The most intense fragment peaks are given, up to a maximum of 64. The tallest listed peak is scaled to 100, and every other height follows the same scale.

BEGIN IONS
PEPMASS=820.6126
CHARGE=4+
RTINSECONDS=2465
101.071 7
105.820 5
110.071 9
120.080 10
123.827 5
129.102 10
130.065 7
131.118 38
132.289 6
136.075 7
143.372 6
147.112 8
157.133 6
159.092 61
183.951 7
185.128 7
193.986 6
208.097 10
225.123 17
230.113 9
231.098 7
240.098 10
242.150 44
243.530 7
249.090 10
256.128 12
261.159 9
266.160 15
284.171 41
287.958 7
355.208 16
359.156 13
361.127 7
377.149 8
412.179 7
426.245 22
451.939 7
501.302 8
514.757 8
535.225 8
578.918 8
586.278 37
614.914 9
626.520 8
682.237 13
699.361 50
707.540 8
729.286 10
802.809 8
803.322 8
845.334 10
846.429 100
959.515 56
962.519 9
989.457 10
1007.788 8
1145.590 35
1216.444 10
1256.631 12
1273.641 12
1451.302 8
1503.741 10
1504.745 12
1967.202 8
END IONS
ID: LQSEC[+57.0215]HPDTC[+57.0215]TQM[+15.9949]TATEQWIFLC[+57.0215]AAHK
Reliability: 0.99
Molecular formula: C138H211N39O46S4 | Calculated monoisotopic mass: 3278.4253 Da | Cleavages seen: 14 of 26 | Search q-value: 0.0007 | Taxon: Homo sapiens | Precursor neutral mass: 3278.421 Da | Stretches of unproven order: L1-Q2, S3-Q12, T14-A15, T16-E17
Fragment annotation: y1 (147.11) | y2 (284.17) | y3 (355.21) | y4 (426.25) | y5 (586.28) | y6 (699.36) | y7 (846.43) | y8 (959.52) | y9 (1145.59) | y10 (1273.64) | y12 (1503.74) | b2 (242.15) | b12^2 (729.29) | b13^2 (802.81) | y1-H2O (129.10) | y2-H2O (266.16) | y10-NH3 (1256.63) | b2-NH3 (225.12) | int TQ (230.11) | int TE (231.10) | int M[+15.9949]T (249.09) | int IF (261.16) | int TEQ (359.16) | int TQM[+15.9949] (377.15) | imm. Q (101.07) | imm. H (110.07) | imm. F (120.08) | imm. W (159.09) | y12+i (1504.75)

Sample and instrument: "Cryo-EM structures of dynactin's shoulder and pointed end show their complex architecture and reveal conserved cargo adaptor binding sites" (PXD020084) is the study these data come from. The sample under study is from Homo sapiens. Sample conditions: run type: fraction series; material: purified dynactin complex from brain; treatment: BS3 crosslinking; dose: 1.5 mM BS3; time: 2 hours crosslinking at 4 °C; extract: peptide size exclusion crosslink enrichment; fraction: SEC fraction 9. Proteins were proteolysed with trypsin. Analysis was carried out on Orbitrap Fusion Lumos.